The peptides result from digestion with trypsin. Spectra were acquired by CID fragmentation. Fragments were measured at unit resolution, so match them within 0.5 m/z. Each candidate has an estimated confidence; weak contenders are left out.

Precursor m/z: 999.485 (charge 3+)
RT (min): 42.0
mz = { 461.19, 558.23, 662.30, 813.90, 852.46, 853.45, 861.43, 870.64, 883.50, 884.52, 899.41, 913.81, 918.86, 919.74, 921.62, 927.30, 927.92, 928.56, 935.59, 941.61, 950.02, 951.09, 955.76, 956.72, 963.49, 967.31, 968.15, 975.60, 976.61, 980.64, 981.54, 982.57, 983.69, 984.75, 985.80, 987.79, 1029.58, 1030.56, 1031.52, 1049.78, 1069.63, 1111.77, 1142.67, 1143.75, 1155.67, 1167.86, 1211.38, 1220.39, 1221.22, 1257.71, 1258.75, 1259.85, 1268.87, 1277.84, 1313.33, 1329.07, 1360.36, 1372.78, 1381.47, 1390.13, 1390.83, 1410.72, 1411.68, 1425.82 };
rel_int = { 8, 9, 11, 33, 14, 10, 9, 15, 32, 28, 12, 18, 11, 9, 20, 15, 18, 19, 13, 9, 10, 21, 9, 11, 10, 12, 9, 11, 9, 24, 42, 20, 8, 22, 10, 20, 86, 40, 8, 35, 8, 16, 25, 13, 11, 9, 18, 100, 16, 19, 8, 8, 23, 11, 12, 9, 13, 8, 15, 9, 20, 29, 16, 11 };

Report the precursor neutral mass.
The m/z less the proton mass (1.00728), all multiplied by 3, is 2995.433 Da.

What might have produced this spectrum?
EEIADPEDKKPEGWDDIPATIADKDAK (confident, 99%)

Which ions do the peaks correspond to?
461.19 -> y4, 558.23 -> b5, 813.90 -> y22(3+), 861.43 -> y8, 870.64 -> b15(2+), 899.41 -> b8, 913.81 -> y25(3+), 921.62 -> y17(2+), 927.92 -> b16(2+), 956.72 -> y26(3+), 975.60 -> b17-H2O(2+), 984.75 -> b17(2+), 1029.58 -> y10, 1030.56 -> y10 13C, 1049.78 -> y19(2+), 1142.67 -> y11, 1143.75 -> y11 13C, 1155.67 -> b10, 1211.38 -> b22(2+) or y22-H2O(2+), 1220.39 -> y22(2+), 1257.71 -> y12, 1258.75 -> y12 13C, 1259.85 -> b23-H2O(2+), 1268.87 -> b23(2+) or y23-H2O(2+), 1277.84 -> y23(2+), 1313.33 -> y24(2+), 1372.78 -> y13, 1390.13 -> b25(2+)

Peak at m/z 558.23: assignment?
That peak, m/z 558.23, is b5: the first 5 residues (EEIAD), charge 1+.